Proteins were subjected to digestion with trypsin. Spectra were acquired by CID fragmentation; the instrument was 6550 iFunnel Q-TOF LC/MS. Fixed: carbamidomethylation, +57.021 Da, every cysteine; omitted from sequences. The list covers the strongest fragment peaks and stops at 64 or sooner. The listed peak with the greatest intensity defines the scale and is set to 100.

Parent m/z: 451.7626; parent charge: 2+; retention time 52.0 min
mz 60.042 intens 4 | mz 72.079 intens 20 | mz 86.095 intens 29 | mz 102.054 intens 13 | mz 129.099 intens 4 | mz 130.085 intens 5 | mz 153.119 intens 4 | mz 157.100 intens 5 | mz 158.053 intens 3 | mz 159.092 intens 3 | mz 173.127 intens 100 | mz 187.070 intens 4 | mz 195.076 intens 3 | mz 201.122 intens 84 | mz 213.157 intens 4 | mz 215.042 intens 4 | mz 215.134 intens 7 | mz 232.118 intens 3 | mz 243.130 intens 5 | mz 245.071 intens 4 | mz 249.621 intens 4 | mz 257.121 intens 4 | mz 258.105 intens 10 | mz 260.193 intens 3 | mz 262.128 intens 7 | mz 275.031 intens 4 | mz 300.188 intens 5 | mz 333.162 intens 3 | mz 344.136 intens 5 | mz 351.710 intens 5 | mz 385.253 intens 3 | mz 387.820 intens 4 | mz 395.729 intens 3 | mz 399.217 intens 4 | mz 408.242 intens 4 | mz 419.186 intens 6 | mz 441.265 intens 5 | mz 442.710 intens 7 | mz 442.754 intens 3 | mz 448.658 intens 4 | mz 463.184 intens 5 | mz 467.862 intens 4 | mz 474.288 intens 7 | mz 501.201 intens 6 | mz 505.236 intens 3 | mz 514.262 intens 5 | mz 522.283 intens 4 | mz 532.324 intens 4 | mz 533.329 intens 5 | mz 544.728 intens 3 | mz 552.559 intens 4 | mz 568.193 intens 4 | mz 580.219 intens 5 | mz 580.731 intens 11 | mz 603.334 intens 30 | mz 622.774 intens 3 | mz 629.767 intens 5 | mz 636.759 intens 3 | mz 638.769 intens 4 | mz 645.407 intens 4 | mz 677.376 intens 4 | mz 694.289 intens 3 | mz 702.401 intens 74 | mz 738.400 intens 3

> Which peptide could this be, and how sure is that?
SLVEDVLK
Match probability: 95%
Close rivals: none in contention

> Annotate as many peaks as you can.
72.079 (Imm-V); 86.095 (Imm-L/I); 102.054 (Imm-E); 130.085 (y1-17); 173.127 (a2); 201.122 (b2); 213.157 (internal-LV); 260.193 (y2); 300.188 (b3); 351.710 (y6^2); 408.242 (y7^2); 442.754 (p-18^2); 474.288 (y4); 603.334 (y5); 702.401 (y6); 738.400 (b7-18)

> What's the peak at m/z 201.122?
m/z 201.122 is assigned as b2, that is, the first 2 residues (SL), charge 1+.

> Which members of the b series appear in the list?
b2 and b3.

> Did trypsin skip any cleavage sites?
There are none.